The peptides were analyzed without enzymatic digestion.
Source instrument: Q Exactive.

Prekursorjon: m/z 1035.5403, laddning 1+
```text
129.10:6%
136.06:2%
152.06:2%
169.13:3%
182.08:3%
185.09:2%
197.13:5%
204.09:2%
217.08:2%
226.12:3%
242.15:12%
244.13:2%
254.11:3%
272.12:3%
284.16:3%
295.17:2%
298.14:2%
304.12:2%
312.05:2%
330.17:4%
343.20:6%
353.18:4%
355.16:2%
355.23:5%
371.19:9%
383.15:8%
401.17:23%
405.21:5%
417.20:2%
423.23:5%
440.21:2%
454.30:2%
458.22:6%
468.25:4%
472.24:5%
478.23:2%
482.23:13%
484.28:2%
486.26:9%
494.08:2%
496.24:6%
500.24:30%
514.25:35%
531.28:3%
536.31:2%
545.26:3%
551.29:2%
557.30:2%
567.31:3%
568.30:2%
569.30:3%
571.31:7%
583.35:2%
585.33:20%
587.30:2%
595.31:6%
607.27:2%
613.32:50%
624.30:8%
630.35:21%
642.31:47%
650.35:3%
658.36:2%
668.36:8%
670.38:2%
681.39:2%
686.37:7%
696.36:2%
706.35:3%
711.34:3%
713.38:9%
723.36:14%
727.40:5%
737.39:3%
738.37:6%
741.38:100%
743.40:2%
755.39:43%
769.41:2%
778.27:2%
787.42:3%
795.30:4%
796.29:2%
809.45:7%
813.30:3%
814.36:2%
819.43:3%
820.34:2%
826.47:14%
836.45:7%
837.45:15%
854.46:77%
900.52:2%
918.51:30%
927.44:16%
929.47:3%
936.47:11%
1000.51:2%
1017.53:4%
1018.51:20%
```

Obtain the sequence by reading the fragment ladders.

For the precursor at m/z 1035.5403 in charge state 1+, the neutral mass is 1034.533 Da.

Series: y; read from: C-terminus; start: water plus a proton (19.018):
y1 182.08: +163.06 = Y
y2 295.17: +113.09 = L/I
y3 423.23: +128.06 = Q
y4 536.31: +113.08 = L/I
y? 936.47: +400.16 = an unresolved gap
What remains between the final y ion and the whole peptide (MH+)? 99.07 = V

Series: b; read from: N-terminus; start: a proton (1.007):
b2 197.13: +196.12 = a gap that may be P + V (this step gives no order)
b3 284.16: +87.03 = S
b4 371.19: +87.03 = S
b5 500.24: +129.05 = E
b6 613.32: +113.08 = L/I
b7 741.38: +128.06 = Q
b8 854.46: +113.08 = L/I
Mass difference, last b ion to MH+ minus H2O: 163.07 = Y

b 197.13 plus y 936.47 differs from the neutral mass plus two protons by 97.05 = P

The matched sequence, VPSSELQIY, has a theoretical mass of 1034.528 Da. The steps do not tell L from I, so the letters chosen there are not shown by the ladders.

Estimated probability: 99%
Annotation:
m/z 169.13: a(2)
m/z 182.08: y(1)
m/z 185.09: internal PS
m/z 197.13: b(2)
m/z 217.08: internal SE
m/z 242.15: internal LQ
m/z 254.11: internal PSS-H2O
m/z 272.12: internal PSS
m/z 284.16: b(3)
m/z 295.17: y(2)
m/z 304.12: internal SSE
m/z 330.17: internal SEL
m/z 343.20: a(4)
m/z 353.18: b(4)-H2O
m/z 355.23: internal LQI
m/z 371.19: b(4)
m/z 401.17: internal PSSE
m/z 405.21: y(3)-H2O
m/z 417.20: internal SSEL
m/z 423.23: y(3)
m/z 458.22: internal SELQ
m/z 472.24: a(5)
m/z 482.23: b(5)-H2O
m/z 484.28: internal ELQI
m/z 500.24: b(5)
m/z 514.25: internal PSSEL
m/z 536.31: y(4)
m/z 585.33: a(6)
m/z 595.31: b(6)-H2O
m/z 613.32: b(6)
m/z 642.31: internal PSSELQ
m/z 713.38: a(7)
m/z 723.36: b(7)-H2O
m/z 741.38: b(7)
m/z 826.47: a(8)
m/z 836.45: b(8)-H2O
m/z 854.46: b(8)
m/z 936.47: y(8)
m/z 1017.53: prec-H2O
m/z 1018.51: prec-NH3